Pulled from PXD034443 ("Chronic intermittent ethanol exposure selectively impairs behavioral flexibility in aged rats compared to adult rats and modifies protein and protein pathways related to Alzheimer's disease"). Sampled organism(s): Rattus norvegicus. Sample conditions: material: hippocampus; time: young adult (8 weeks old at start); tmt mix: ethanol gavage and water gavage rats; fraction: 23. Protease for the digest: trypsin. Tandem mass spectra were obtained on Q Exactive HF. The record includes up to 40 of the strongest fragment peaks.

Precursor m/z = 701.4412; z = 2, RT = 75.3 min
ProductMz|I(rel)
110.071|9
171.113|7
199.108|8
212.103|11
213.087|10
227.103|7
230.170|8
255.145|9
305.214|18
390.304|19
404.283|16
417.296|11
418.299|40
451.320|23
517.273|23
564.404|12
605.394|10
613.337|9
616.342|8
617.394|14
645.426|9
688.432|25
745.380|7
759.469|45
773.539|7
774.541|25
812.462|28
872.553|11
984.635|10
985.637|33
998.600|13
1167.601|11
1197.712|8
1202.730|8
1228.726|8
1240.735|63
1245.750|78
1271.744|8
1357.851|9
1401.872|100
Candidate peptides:
* (tmtpro)-VIQLLGTTPR, 60%
* anything else, 40%
Matched peaks: p (1401.87); cleaved tag (305.21); b1 (404.28); y9 (998.60); b3 (645.43); y2-NH3 (255.15)